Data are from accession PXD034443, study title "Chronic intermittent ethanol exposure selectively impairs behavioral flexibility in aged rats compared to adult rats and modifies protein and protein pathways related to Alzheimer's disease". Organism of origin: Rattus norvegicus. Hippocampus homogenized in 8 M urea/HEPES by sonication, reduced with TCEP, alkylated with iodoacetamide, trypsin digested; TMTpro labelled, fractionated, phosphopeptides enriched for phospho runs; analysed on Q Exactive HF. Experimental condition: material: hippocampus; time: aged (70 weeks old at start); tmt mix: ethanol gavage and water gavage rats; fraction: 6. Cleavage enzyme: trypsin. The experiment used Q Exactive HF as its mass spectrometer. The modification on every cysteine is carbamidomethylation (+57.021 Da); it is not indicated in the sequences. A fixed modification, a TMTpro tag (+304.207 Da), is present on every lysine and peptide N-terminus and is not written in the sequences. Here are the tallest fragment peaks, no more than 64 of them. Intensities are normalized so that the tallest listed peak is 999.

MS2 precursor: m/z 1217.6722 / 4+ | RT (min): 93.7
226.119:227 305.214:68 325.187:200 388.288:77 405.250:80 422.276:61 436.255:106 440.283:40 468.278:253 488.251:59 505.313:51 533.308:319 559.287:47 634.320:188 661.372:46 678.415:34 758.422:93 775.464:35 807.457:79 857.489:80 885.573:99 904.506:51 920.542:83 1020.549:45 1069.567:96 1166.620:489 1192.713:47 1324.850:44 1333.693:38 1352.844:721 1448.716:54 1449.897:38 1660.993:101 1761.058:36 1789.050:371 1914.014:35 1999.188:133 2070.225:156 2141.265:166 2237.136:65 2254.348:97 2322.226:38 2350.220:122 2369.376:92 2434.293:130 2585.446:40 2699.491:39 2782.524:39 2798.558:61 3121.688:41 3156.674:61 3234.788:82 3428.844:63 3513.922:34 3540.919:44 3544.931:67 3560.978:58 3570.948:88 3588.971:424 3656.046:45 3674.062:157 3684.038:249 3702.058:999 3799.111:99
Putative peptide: YPLEIKPPNQPLAAIDSENVENDKLPPPLQPQVYAG
Match probability: 99%
Alternatives: nothing close
Elemental formula: C204[13C]21H355N47[15N]6O65
Calculated monoisotopic mass: 4866.6629 Da
Precursor error: -0.7 ppm
Bond coverage: 21 of 35
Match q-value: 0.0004
Protein match: RAB guanine nucleotide exchange factor 1 (Rabgef1, A0A8I6ABA8)
Position in protein: 480-515
Marked peaks: y6 (634.320), y10 (1069.567), y11 (1166.620), b1 (468.278), b3 (678.415), b4 (807.457), b5 (920.542), b6 (1352.844), b7 (1449.897), b9 (1660.993), b10 (1789.050), b12 (1999.188), b13 (2070.225), b14 (2141.265), b15 (2254.348), b16 (2369.376), b18 (2585.446), b19 (2699.491), b20 (2798.558), b23 (3156.674), b24 (3588.971), b25 (3702.058), b26 (3799.111), b24-H2O (3570.948), b25-H2O (3684.038), a1 (440.283), a6 (1324.850), a10 (1761.058), a24 (3560.978), a25 (3674.062), int. QP (226.119), int. PQV (325.187), int. LPPP (405.250), int. PPLQ (436.255), int. PQVY (488.251), int. PPPLQ (533.308), int. PQVYA (559.287), int. NDKL (775.464), int. PLEIK (885.573), cleaved tag (305.214)